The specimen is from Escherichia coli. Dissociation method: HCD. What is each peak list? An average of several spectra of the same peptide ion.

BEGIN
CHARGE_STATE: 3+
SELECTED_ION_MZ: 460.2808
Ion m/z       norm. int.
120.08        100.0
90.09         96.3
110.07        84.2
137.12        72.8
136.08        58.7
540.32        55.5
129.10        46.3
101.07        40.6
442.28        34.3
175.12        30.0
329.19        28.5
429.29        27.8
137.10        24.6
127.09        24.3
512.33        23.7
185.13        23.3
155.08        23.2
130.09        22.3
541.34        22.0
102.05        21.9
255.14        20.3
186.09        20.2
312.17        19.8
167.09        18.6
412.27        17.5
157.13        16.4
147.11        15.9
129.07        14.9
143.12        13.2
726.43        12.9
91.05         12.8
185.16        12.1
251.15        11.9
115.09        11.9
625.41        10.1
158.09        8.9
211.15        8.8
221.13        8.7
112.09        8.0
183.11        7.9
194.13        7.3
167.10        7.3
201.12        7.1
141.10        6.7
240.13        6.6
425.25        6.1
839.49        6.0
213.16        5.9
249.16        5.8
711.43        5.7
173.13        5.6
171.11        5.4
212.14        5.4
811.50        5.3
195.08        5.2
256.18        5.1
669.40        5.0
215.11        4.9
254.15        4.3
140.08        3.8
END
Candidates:
  RVVGQLGQVLGPR (prob. 99%)
Modifications: none
Intensity explained: 35%
Bond coverage: 9 of 12
Source protein: Large ribosomal subunit protein uL1 (rplA, P0A7L0)
Protein positions: 122-134
Taxon: Escherichia coli
Marked peaks: 101.07 -> imm Q | 112.09 -> imm R-NH3 | 120.08 -> b2-NH3++ | 158.09 -> y1-NH3+ | 175.12 -> y1+ | 255.14 -> y2-NH3+ | 256.18 -> b2+ | 312.17 -> y3-NH3+ | 329.19 -> y3+ | 412.27 -> b4+ | 425.25 -> y4-NH3+ | 442.28 -> y4+ | 512.33 -> a5+ | 540.32 -> b5+ | 541.34 -> y5+ | 669.40 -> y6+ | 726.43 -> y7+